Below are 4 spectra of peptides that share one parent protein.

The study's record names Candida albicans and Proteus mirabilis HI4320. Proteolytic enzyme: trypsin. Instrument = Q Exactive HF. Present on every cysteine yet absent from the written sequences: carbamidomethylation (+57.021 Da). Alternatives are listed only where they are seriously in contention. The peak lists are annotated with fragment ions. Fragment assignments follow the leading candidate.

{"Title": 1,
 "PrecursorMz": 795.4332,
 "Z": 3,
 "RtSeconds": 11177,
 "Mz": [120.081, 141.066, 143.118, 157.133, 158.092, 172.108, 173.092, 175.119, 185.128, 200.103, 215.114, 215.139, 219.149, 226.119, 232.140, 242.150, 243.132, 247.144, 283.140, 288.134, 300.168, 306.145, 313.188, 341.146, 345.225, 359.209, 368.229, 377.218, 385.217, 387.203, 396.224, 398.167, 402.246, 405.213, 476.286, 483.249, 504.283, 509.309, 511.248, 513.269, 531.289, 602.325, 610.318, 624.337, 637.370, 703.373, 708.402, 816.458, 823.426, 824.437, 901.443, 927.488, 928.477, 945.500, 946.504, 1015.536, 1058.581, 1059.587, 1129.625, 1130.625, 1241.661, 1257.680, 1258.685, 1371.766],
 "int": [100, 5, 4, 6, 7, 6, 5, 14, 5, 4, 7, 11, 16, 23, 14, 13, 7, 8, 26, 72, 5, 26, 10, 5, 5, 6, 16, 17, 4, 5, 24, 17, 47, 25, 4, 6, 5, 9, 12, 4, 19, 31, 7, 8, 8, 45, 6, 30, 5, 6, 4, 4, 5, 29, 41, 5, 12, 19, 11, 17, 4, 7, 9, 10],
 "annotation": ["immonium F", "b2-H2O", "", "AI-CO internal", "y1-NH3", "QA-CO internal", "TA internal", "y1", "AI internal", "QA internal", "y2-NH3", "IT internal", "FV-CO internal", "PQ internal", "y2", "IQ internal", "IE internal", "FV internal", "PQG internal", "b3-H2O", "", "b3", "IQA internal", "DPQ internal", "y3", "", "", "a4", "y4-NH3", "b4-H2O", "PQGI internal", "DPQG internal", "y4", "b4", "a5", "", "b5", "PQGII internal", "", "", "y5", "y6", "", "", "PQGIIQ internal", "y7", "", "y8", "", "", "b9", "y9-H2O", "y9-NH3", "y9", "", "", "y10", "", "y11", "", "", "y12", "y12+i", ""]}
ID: GTFVVDPQGIIQAIEITAEGIGR
Confidence in the match: 99%

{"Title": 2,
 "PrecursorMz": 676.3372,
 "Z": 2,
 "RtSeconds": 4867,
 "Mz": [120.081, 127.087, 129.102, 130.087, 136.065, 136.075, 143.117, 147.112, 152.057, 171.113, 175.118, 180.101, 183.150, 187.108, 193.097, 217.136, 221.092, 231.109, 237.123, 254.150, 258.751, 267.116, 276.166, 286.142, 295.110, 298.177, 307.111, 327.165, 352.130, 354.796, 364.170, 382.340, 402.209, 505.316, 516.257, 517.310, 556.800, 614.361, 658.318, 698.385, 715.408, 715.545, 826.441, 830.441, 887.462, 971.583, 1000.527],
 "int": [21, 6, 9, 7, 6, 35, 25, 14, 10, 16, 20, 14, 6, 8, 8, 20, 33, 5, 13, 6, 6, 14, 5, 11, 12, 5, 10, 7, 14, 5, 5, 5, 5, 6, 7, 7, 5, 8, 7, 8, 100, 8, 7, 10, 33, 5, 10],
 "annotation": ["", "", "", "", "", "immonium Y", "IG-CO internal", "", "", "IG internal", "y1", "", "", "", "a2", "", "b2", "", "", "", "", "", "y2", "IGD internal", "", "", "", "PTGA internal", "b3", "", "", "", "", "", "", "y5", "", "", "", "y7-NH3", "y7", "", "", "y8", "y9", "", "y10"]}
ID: YGMIGDPTGALTR
Confidence in the match: 99%

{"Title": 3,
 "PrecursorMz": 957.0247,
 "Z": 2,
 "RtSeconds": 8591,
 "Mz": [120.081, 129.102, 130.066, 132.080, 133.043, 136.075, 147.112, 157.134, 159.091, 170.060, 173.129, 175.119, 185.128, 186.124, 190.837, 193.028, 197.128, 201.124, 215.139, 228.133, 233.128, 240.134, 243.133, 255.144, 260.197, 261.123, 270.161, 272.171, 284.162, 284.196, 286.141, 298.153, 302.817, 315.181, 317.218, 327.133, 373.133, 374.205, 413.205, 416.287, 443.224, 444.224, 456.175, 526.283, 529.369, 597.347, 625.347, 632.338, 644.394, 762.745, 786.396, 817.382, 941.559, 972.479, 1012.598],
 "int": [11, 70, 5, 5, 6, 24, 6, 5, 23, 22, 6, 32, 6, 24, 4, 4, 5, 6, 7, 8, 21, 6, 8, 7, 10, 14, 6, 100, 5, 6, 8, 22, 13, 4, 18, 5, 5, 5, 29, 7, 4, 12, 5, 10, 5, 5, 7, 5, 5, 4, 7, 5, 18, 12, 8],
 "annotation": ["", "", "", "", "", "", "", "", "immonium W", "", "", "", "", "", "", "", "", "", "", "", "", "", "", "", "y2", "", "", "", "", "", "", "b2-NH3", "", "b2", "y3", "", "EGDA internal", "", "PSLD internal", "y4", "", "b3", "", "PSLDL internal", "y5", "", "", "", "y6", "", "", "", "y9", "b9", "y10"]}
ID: WKEGDATLAPSLDLVGKI
Confidence in the match: 99%

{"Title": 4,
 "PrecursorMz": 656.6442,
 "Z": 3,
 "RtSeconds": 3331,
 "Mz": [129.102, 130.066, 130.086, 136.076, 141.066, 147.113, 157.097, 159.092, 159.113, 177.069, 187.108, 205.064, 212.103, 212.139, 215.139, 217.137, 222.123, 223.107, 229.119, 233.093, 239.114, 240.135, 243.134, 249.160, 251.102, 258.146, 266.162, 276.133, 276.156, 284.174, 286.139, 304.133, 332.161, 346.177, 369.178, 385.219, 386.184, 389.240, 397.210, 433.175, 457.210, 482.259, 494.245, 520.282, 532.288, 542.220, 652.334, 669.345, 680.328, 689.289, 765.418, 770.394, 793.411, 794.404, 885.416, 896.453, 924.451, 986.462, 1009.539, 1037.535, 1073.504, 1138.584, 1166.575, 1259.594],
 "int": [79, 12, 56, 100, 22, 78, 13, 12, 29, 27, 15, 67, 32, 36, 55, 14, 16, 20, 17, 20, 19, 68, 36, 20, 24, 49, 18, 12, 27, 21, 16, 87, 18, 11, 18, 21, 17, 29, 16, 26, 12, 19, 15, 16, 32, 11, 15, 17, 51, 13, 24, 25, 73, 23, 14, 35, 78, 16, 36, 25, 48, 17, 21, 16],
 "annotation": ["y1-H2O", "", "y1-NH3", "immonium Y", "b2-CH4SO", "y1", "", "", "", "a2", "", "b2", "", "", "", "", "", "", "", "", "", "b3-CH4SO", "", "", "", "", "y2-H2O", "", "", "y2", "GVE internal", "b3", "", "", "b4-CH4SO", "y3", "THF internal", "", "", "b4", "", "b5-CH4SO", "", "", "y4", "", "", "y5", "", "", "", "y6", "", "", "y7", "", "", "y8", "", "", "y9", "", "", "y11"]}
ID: M(ox)GVEIYSVSTDTHFTHK
Confidence in the match: 99%
Further peaks fit a co-eluting peptide: RHEAWLMLEK/2 at m/z 656.84, with 276.16 [y2], 389.24 [y3], 494.25 [b4], 520.28 [y4], 680.33 [b5], 793.41 [b6], 924.45 [b7], 1037.54 [b8], 1166.58 [b9]

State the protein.
Alkyl hydroperoxide reductase C (ahpC, B4ETU3, Proteus mirabilis).

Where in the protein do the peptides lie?
MGVEIYSVSTDTHFTHK (64-80), YGMIGDPTGALTR (94-106), GTFVVDPQGIIQAIEITAEGIGR (121-143), WKEGDATLAPSLDLVGKI (170-187).

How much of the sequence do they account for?
38% coverage, from 71 of 187 residues.